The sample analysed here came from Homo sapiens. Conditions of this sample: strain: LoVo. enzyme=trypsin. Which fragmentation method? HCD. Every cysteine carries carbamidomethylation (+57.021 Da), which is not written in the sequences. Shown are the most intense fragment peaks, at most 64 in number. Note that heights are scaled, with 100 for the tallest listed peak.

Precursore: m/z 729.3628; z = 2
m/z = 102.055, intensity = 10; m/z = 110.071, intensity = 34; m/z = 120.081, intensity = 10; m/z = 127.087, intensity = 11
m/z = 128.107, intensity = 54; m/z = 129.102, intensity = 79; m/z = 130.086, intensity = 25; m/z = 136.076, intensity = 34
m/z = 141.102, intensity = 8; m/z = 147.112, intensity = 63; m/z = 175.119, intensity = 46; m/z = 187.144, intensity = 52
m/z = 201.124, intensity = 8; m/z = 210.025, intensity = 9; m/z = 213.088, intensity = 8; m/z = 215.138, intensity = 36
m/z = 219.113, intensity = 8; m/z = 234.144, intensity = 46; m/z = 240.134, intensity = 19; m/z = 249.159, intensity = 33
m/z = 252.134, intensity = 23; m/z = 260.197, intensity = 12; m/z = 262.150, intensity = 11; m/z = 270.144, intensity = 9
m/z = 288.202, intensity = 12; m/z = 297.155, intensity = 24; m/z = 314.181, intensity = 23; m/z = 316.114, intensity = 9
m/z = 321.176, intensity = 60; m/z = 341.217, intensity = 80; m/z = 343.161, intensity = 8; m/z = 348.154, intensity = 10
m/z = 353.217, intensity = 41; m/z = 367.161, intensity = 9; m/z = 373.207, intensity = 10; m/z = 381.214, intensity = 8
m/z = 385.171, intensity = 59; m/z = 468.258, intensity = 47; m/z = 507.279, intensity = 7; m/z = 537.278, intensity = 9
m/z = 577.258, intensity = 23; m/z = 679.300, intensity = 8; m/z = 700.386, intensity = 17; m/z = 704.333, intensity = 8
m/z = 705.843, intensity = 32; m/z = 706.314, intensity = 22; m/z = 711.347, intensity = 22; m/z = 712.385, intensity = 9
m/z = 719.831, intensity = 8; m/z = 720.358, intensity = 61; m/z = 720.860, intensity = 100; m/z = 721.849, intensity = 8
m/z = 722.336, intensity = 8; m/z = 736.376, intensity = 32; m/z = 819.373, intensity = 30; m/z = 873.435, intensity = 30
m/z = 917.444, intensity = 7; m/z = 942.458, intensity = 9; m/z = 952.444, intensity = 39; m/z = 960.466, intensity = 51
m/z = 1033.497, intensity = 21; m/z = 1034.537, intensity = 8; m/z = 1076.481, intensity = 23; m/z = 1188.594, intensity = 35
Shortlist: {"[+42.0106]-INDISHTQSVSSK": "90%"}
Precursor mass error: -3.2 ppm
Intensity explained: 49%
Backbone bonds with an ion: 9 of 12
Protein's organism: Homo sapiens
Measured neutral mass: 1456.711 Da
Order not fixed by the main ion series: I1-N2, T7-Q8, S9-V10
Peak identities:
| m/z | ion |
|---|---|
| 110.071 | H immonium |
| 128.107 | a_1 |
| 129.102 | y_1-H2O |
| 130.086 | y_1-NH3 |
| 147.112 | y_1 |
| 201.124 | internal-IS |
| 234.144 | y_2 |
| 252.134 | b_2-H2O |
| 270.144 | b_2 |
| 321.176 | y_3 |
| 343.161 | internal-NDI |
| 367.161 | b_3-H2O |
| 385.171 | b_3 |
| 507.279 | y_5 |
| 537.278 | y_10(2+) |
| 704.333 | b_6-H2O |
| 720.358 | precursor-H2O(2+) |
| 720.860 | precursor-NH3(2+) |
| 722.336 | b_6 |
| 736.376 | y_7 |
| 873.435 | y_8 |
| 942.458 | y_9-H2O |
| 960.466 | y_9 |
| 1188.594 | y_11 |